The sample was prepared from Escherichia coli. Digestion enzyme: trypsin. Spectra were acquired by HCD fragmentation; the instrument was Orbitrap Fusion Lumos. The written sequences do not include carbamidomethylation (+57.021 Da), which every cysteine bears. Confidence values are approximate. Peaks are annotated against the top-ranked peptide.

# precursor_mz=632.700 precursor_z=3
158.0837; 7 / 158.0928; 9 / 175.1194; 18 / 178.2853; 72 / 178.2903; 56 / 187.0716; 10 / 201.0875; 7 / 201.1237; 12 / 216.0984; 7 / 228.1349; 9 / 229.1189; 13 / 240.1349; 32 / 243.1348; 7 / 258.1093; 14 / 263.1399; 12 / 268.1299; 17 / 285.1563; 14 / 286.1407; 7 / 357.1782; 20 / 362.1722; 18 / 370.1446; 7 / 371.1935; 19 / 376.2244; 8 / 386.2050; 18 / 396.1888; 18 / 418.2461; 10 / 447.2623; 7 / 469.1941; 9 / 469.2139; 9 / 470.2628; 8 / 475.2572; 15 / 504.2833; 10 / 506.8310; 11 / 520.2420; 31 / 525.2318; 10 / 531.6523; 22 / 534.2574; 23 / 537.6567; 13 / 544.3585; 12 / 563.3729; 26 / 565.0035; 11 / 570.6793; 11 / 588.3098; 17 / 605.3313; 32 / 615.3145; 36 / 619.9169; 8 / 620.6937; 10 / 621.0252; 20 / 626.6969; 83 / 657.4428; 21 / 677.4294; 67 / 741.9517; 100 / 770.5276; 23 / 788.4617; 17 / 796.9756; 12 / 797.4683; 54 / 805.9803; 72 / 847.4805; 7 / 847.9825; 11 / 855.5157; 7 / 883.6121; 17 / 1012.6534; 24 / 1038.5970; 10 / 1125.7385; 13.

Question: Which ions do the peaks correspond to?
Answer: {"y5": 544.3585, "y6 +L": 657.4428, "y7 +L": 770.5276, "y8 +I": 883.6121, "y9 +E": 1012.6534, "y9²⁺": 506.8310, "y10 +L": 1125.7385, "y10²⁺": 563.3729, "y11²⁺ +I": 619.9169, "y12²⁺ +D": 677.4294, "y13²⁺ +E": 741.9517, "y14²⁺ +Q": 805.9803, "y14³⁺": 537.6567, "y15²⁺ +V": 855.5157, "y15³⁺": 570.6793, "b2 +EG": 187.0716, "b3 +V": 286.1407, "y14-H2O²⁺": 796.9756, "y14-NH3²⁺": 797.4683, "b3-H2O": 268.1299, "b4-H2O": 396.1888, "b5-H2O": 525.2318, "parent-H2O³⁺": 626.6969, "internal DI-CO": 201.1237, "internal VQ": 228.1349, "internal DI": 229.1189, "internal LE": 243.1348, "internal QE": 258.1093}

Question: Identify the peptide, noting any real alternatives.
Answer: EGVQEDILEILLNLKGL (confident, 99%)